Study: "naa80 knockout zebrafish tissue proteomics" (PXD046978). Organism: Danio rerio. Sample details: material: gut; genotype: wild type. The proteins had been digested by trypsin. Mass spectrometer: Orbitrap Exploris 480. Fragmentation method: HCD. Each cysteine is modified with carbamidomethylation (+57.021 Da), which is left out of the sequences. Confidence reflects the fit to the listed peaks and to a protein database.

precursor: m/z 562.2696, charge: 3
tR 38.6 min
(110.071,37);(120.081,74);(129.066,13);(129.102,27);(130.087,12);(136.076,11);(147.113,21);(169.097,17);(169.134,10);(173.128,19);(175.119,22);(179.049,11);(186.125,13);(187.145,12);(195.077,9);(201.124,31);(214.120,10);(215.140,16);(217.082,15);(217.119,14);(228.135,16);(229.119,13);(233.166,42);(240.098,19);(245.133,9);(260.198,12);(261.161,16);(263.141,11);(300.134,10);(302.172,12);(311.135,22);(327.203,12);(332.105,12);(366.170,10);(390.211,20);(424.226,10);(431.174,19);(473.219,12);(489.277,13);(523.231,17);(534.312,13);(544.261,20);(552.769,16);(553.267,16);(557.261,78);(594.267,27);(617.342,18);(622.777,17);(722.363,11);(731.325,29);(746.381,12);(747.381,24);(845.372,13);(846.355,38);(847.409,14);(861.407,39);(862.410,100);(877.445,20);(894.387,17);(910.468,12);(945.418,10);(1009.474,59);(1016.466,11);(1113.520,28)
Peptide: QQALMPAVDHATCSR
Probability correct: 0.99
Molecular formula: C68H113N23O23S2 | Monoisotopic mass: 1683.7821 Da | Intensity explained: 30% | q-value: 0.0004 | Taxon: Danio rerio | Residues whose order the peaks leave open: Q1-L4, T12-S14
Fragment ions: 110.071 (imm. H) | 175.119 (y1) | 240.098 (b2-17) | 311.135 (b3-17) | 366.170 (y6^2) | 424.226 (b4-17) | 473.219 (y8^2) | 523.231 (y4) | 557.261 (y10^2) | 594.267 (y5) | 622.777 (y11^2) | 722.363 (b7-18) | 731.325 (y6) | 846.355 (y7) | 945.418 (y8) | 1016.466 (y9) | 1113.520 (y10)